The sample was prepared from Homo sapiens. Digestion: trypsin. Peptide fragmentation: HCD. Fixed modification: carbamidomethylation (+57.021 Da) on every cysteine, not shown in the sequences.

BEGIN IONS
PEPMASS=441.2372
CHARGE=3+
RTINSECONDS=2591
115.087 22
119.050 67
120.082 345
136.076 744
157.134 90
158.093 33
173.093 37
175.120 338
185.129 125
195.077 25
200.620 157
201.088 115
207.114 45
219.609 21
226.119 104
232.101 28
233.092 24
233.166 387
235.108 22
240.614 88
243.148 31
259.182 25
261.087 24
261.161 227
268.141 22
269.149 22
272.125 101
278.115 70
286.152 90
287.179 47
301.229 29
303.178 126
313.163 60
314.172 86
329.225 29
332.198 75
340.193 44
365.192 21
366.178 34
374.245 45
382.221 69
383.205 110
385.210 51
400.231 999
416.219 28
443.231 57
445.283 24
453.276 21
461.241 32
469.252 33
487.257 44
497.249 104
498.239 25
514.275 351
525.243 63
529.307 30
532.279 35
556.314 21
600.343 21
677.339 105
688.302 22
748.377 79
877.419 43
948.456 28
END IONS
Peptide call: LFLAEAYNPQR
Confidence in the match: high
Next best: n/a
PTMs: none | Formula: C61H92N16O17 | Calculated mass: 1320.6826 Da | Explained intensity: 85% | Bonds covered: 9 of 10 | Protein's organism: Homo sapiens | Residues whose order the peaks leave open: L1-F2
What each peak is: F immonium 120.082, Y immonium 136.076, internal-LA-CO 157.134, y1-NH3 158.093, internal-AE-CO 173.093, y1 175.120, internal-LA 185.129, y3++ 200.620, internal-AE 201.088, internal-AY-CO 207.114, internal-PQ 226.119, a2 233.166, internal-AY 235.108, b2-H2O 243.148, b2 261.161, internal-AEA 272.125, internal-YN 278.115, y2-NH3 286.152, y2 303.178, internal-LAE 314.172, internal-FLA 332.198, y6-NH3++ 366.178, b3 374.245, y3-H2O 382.221, y3-NH3 383.205, internal-LAEA 385.210, y3 400.231, b4 445.283, internal-FLAE 461.241, y4-NH3 497.249, y4 514.275, b5-H2O 556.314, y5 677.339, y6 748.377, y7 877.419, y8 948.456